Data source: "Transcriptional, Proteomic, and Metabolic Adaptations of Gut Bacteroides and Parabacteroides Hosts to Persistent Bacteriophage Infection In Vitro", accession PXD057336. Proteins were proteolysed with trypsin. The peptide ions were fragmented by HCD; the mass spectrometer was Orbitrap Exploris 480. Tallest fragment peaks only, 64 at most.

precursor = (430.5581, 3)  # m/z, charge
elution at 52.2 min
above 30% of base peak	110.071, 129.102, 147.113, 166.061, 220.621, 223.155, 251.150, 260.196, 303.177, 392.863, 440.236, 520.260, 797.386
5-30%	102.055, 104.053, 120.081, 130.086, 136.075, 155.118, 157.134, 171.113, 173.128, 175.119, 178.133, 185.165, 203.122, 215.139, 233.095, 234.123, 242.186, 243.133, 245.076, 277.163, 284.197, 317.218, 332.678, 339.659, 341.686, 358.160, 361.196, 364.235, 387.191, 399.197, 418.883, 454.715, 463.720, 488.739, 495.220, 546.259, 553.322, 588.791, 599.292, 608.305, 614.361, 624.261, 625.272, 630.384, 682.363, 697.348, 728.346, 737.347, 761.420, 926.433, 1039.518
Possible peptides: {"LHLEDELHQR": "high"}
Formula: C55H88N18O18
Monoisotopic mass: 1288.6524 Da
Error: +0.1 ppm
Explained intensity: 62%
Neutral mass: 1288.652 Da
Assignments: 392.863 [y9+++] | 110.071 [Imm-H] | 251.150 [b2+] | 440.236 [y3+] | 220.621 [y3++] | 303.177 [y2+] | 223.155 [a2+] | 520.260 [y8++] | 797.386 [y6+] | 175.119 [y1+] | 215.139 [internal LE-CO] | 926.433 [y7+] | 277.163 [y4++] | 102.055 [Imm-E] | 737.347 [b6+] | 463.720 [y7++] | 553.322 [y4+] | 454.715 [y7-H2O++] | 588.791 [y9++] | 243.133 [internal LE] | 399.197 [y6++] | 332.678 [y5-H2O++] | 495.220 [internal HLED] | 682.363 [y5+] | 608.305 [b5+] | 364.235 [b3+] | 245.076 [internal ED] | 358.160 [internal LED] | 1039.518 [y8+] | 341.686 [y5++]